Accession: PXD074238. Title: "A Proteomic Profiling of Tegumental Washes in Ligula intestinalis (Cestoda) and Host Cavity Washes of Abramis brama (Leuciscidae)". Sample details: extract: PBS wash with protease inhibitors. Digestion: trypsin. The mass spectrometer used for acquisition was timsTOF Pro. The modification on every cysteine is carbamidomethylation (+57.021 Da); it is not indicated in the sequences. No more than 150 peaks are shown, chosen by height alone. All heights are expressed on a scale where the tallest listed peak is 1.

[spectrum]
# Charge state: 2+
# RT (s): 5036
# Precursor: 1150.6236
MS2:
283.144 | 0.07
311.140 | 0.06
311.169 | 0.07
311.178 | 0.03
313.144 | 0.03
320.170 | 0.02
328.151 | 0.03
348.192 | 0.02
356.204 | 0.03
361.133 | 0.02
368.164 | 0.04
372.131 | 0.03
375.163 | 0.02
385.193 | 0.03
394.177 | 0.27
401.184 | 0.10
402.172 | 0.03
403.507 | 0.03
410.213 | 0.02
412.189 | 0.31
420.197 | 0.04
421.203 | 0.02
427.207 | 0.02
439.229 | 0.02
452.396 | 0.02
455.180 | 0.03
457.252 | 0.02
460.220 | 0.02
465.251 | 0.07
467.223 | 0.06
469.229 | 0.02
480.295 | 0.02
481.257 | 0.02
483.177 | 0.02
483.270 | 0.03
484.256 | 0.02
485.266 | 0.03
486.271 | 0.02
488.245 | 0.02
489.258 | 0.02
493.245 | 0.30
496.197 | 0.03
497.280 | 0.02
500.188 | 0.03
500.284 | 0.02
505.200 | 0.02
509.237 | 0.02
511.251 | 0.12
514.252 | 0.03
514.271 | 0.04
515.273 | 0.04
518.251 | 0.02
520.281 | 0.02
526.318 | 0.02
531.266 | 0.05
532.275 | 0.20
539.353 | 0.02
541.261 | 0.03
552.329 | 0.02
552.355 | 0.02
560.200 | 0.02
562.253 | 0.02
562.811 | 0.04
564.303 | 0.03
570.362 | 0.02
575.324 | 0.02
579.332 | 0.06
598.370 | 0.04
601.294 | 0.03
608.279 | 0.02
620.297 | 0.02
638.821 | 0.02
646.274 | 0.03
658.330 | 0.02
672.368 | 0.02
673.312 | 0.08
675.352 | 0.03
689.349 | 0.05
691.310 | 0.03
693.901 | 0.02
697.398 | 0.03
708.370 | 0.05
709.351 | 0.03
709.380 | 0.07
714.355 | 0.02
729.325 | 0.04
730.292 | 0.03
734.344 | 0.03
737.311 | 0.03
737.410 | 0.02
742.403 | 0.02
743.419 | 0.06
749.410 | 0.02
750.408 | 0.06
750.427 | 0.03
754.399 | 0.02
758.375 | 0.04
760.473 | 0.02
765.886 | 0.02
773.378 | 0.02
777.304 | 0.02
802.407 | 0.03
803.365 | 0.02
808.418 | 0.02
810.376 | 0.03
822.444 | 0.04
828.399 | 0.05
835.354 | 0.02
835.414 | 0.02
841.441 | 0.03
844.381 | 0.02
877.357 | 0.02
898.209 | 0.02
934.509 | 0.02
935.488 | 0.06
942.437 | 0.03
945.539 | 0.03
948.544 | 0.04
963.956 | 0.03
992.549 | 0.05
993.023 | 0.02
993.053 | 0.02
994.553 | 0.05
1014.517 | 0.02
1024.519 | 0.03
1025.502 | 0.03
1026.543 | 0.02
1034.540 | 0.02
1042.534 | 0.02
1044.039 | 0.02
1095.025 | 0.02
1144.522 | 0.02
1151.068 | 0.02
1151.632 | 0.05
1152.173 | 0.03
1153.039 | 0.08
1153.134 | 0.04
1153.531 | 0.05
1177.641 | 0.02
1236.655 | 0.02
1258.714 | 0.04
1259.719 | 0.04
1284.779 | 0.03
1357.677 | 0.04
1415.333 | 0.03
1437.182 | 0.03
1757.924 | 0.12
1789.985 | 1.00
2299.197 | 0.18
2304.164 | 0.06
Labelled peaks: y5 at 579.332 | y6 +E at 708.370 | y8 +NI at 935.488 | y11 +PIL at 1258.714 | y16 at 1789.985 | b2 +YF at 311.140 | b3 +T at 412.189 | b4 +V at 511.251 | b7 +PGY at 828.399 | b9 +TI at 1042.534 | b3-18 at 394.177 | b4-18 at 493.245 | b7-18 at 810.376 | b9-18 at 1024.519 | a2 at 283.144 | int. FTV at 348.192 | int. PGYTI at 532.275 | y11 M+1 at 1259.719
Proposed sequence: YFTVPGYTIPILNIEVSAFR
Certainty: 0.90
Mods: none
Elemental formula: C111H166N24O29
Calculated monoisotopic mass: 2299.2253 Da
Explained intensity: 39%
Precursor neutral mass: 2299.233 Da
Order taken from the database: Y1-F2, P5-Y7, T8-I9, P10-L12, N13-I14, V16-R20